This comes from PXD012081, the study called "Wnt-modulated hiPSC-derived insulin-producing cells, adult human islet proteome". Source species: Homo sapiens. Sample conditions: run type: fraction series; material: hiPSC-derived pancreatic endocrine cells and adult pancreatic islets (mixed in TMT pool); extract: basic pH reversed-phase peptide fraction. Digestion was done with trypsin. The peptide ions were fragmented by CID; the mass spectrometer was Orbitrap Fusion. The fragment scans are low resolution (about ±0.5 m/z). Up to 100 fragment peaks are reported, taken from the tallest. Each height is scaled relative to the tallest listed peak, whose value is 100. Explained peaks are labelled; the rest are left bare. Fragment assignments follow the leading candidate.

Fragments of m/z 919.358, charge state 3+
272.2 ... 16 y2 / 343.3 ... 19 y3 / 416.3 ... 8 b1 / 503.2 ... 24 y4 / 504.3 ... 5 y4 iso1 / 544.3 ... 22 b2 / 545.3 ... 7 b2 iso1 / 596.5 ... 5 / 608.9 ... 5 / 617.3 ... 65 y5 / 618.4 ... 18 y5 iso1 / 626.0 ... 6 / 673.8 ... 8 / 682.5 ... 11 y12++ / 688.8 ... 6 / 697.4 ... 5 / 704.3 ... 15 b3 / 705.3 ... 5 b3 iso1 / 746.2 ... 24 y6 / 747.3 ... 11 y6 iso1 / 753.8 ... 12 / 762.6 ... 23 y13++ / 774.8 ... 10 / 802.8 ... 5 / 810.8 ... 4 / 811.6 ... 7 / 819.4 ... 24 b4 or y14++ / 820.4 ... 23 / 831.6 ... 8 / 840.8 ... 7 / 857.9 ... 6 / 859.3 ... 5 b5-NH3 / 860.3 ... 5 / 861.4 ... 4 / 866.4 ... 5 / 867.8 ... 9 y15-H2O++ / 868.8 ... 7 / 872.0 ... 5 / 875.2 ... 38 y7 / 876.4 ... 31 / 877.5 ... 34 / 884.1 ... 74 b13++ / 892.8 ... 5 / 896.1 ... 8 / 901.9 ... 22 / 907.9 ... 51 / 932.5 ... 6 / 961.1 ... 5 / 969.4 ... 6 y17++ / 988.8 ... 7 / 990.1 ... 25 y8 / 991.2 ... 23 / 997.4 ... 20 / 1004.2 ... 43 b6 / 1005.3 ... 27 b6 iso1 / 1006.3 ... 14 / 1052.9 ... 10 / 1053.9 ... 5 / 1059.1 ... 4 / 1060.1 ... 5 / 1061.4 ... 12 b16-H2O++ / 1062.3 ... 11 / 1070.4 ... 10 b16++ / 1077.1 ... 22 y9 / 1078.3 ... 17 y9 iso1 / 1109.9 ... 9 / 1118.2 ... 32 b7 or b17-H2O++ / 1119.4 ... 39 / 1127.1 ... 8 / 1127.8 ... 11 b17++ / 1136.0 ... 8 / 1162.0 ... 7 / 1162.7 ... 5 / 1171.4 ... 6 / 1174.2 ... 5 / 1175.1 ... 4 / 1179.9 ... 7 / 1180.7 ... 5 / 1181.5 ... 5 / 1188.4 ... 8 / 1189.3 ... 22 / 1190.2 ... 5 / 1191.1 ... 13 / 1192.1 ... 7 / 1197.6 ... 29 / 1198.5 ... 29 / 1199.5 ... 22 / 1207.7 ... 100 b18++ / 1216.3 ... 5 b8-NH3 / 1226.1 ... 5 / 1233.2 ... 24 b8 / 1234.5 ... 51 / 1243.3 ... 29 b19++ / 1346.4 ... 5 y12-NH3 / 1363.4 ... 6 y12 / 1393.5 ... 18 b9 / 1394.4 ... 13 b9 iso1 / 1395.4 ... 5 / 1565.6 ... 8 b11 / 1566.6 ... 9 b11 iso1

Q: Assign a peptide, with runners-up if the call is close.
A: (+229.16)-WQC(+57.02)DGQNDC(+57.02)GDNSDEENC(+57.02)APR - very high

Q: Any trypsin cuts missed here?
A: Count: 0.

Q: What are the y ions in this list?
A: y2, y3, y4, y5, y6, y7, y8, y9, y12, y13 and y17.